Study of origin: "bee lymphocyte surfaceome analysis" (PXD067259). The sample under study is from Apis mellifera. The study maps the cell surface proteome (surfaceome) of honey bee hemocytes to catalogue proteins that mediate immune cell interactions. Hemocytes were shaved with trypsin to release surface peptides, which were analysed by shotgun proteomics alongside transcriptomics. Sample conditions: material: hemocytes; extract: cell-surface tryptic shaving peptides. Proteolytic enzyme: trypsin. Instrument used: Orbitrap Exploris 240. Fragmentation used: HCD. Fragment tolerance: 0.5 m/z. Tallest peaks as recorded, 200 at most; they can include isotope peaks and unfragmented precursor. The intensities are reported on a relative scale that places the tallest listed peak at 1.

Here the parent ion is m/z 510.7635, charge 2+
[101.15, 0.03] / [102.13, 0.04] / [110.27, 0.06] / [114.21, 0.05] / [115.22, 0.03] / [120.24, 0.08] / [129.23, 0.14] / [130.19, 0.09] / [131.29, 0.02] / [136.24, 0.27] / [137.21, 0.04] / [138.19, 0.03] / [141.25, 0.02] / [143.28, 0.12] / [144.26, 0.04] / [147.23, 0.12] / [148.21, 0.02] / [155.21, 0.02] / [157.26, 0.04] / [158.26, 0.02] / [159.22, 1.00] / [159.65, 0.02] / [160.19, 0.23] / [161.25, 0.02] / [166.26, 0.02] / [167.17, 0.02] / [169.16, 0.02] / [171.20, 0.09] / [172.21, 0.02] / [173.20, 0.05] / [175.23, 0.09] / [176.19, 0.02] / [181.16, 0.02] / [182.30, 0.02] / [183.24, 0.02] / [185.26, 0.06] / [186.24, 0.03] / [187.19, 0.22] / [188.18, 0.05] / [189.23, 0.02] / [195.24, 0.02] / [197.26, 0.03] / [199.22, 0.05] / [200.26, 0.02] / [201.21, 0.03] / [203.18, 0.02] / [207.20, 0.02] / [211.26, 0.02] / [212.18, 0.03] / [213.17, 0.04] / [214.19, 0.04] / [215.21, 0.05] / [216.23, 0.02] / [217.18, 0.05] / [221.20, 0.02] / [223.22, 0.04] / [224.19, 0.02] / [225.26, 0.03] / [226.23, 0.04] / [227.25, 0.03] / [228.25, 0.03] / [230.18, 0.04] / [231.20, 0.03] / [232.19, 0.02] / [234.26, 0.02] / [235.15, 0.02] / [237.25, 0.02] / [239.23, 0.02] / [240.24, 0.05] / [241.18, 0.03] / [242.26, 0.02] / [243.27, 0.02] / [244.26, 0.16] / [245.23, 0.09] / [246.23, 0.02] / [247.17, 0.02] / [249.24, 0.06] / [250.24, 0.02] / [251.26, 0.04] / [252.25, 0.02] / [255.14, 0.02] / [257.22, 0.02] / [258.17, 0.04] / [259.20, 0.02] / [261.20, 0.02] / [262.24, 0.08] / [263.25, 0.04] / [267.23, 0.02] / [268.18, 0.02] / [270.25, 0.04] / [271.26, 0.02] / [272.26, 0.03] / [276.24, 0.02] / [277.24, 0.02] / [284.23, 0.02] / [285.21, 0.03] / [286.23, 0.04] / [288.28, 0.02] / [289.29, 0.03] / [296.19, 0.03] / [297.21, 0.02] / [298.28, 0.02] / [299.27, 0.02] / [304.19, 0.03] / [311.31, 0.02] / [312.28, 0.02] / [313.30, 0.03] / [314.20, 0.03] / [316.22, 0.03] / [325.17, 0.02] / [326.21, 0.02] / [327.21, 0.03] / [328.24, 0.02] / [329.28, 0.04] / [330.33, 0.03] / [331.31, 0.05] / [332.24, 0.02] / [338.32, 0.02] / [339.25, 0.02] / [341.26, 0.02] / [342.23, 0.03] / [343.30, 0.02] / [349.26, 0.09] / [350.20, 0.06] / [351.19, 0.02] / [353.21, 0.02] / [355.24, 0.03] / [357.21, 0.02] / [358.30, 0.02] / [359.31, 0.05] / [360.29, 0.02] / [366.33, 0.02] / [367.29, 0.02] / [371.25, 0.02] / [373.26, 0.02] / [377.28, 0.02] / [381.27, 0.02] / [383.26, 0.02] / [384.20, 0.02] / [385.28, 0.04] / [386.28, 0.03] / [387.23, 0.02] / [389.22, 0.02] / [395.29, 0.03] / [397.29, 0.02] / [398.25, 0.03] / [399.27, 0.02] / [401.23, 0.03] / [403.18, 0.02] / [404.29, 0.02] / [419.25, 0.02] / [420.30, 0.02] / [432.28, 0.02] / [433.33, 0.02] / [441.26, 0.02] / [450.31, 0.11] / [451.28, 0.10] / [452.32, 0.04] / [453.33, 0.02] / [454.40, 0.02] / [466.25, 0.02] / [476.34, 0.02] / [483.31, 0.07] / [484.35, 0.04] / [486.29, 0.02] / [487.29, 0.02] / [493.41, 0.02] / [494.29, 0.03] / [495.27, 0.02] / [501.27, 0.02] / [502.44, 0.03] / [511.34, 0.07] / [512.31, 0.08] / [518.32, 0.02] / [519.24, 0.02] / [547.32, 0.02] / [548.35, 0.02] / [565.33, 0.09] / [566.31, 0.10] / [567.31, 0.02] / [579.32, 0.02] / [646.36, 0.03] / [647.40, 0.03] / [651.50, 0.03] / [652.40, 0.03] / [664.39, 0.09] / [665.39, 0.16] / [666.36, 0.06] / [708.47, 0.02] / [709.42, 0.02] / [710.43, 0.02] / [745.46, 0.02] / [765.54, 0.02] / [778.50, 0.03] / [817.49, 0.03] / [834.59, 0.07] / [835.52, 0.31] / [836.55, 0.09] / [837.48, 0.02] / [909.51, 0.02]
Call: SVGIVDTSDK - near certain, 99%
Modifications: none | Formula: C42H73N11O18 | Monoisotopic mass: 1019.5135 Da | Matched intensity: 26% | Cleavages seen: 8 of 9 | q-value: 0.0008 | Observed mass: 1019.512 Da
Assignments:
ion	m/z
a2	159.22
b2	187.19
b3	244.26
y1-H2O	129.23
y1	147.23
y4	450.31
y5	565.33
y6	664.39
y3	349.26
y2	262.24
a4	329.28
b3-H2O	226.23
y6-H2O	646.36
b4-H2O	339.25
y5-H2O	547.32
b2-H2O	169.16